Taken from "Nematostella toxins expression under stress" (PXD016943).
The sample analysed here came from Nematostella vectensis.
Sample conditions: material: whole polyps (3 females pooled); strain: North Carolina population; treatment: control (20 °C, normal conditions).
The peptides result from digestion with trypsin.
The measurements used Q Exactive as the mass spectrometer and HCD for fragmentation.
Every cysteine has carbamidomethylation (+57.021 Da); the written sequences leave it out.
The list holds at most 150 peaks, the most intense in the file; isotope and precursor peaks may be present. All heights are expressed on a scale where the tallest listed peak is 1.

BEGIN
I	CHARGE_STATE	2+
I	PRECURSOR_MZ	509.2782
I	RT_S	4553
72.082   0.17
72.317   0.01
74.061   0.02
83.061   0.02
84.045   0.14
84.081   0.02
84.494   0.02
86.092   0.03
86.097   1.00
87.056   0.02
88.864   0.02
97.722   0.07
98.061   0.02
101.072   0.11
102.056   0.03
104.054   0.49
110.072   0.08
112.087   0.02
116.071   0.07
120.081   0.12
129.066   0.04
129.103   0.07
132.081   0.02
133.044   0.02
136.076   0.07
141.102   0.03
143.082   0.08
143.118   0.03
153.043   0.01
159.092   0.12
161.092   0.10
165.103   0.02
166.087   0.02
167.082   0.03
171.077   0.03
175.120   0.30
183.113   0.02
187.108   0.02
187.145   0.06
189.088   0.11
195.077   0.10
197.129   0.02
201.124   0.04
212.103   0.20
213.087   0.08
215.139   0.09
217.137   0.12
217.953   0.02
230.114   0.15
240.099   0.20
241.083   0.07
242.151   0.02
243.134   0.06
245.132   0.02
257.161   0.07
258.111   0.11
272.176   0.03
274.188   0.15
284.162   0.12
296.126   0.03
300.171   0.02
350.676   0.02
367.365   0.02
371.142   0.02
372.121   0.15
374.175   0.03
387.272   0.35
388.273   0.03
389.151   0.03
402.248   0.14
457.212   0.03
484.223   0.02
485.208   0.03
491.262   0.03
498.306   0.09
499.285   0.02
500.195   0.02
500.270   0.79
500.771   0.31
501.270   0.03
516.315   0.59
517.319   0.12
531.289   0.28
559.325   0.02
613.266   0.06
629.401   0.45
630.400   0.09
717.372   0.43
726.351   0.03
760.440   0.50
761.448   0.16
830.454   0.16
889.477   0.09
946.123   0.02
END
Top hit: QEMLEIVR 0.99
Formula: C43H76N12O14S
Theoretical neutral mass: 1016.5325 Da
Cleavages seen: 7 of 7
Measured neutral mass: 1016.542 Da
Order taken from the database: none
Ions assigned: 86.10 (immonium L/I), 500.27 (p-H2O^2+), 516.32 (y4), 760.44 (y6), 104.05 (immonium M), 629.40 (y5), 387.27 (y3), 500.77 (p-H2O^2+ isotope), 175.12 (y1), 240.10 (b2-H2O), 72.08 (immonium V), 761.45 (y6 isotope), 230.11 (a2), 372.12 (b3-NH3), 274.19 (y2), 84.05 (immonium E-H2O), 517.32 (y4 isotope), 217.14 (internal-ML-CO), 258.11 (b2), 101.07 (a1), 215.14 (internal-LE-CO), 630.40 (y5 isotope), 498.31 (y4-H2O), 889.48 (y7), 241.08 (b2-NH3), 257.16 (y2-NH3), 613.27 (b5-H2O), 243.13 (internal-LE), 388.27 (y3 isotope), 374.18 (internal-EML), 726.35 (b6-H2O), 485.21 (b4-NH3), 501.27 (p-H2O^2+ 2nd isotope), 389.15 (b3), 102.06 (immonium E), 484.22 (b4-H2O), 371.14 (b3-H2O), 245.13 (internal-ML), 499.29 (y4-NH3), 112.09 (immonium R-NH3)